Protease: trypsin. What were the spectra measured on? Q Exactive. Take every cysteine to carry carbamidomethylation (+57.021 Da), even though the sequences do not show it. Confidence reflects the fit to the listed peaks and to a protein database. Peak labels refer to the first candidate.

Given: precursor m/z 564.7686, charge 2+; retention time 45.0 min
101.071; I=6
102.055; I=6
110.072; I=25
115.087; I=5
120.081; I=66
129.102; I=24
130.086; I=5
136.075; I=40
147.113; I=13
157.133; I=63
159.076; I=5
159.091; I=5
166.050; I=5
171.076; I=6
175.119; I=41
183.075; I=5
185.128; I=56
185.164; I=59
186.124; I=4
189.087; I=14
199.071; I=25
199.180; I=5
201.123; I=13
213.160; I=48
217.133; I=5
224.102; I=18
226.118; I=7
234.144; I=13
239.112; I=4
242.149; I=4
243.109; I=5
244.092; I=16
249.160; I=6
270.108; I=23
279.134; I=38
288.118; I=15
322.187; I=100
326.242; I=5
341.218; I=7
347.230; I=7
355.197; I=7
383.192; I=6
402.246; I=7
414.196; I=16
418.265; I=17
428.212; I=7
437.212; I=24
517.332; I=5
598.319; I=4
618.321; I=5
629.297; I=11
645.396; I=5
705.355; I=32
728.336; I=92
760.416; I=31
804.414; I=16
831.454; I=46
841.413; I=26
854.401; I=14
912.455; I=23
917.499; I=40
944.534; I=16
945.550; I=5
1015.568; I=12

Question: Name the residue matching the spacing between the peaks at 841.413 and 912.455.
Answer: The peaks are 71.042 apart, matching alanine (A) with residue mass 71.037.

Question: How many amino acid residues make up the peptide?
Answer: 9 residues.

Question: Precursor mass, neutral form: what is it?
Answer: 1127.523 Da, the result of (m/z minus 1.00728) times 2.

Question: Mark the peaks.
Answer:
175.12 → y1 +R
322.19 → y2 +F
437.21 → y3 +D
728.34 → y5 +YQ
841.41 → y6 +L
912.46 → y7 +A
288.12 → b3 +ESA
199.07 → b2-H2O
270.11 → b3-H2O
383.19 → b4-H2O
102.06 → a1
189.09 → a2
101.07 → imm Q
120.08 → imm F
136.08 → imm Y

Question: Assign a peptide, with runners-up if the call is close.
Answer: ESALYQDFR (confidence 99%)

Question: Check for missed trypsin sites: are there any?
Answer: None were missed.